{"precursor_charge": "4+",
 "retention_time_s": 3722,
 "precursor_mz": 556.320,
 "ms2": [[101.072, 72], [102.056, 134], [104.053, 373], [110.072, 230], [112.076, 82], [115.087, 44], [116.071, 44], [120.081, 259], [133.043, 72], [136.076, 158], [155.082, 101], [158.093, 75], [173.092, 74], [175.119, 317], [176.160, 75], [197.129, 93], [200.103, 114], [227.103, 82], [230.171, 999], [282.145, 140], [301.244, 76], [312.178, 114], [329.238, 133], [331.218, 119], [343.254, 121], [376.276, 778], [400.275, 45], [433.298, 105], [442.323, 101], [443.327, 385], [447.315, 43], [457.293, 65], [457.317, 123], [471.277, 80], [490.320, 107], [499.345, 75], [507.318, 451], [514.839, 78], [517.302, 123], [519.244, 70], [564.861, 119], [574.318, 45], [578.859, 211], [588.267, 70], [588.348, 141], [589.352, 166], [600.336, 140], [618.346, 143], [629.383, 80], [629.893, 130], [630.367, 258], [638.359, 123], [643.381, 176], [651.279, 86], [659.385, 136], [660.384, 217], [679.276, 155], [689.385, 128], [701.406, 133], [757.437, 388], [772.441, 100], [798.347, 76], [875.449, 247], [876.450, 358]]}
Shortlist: {"(+229.16)-LNVK(+229.16)NEELDAMMK(+229.16)": "99%"}
Monoisotopic mass: 2221.2419 Da
Share of listed intensity explained: 37%
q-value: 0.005
Order not fixed by the main ion series: V3-K4, N5-E6, L8-D9
Peak annotations:
* 376.28 = y1
* 507.32 = y2
* 638.36 = y3
* 343.25 = b1
* 457.29 = b2
* 457.32 = b4 2+
* 578.86 = b6 2+
* 643.38 = b7 2+
* 757.44 = b9 2+
* 102.06 = E immonium
* 104.05 = M immonium
* 230.17 = intact tag

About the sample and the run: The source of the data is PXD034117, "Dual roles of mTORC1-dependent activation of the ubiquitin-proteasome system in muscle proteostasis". The sample was taken from Mus musculus. Experimental condition: material: skeletal muscle. enzyme=trypsin. Spectra from Q Exactive HF.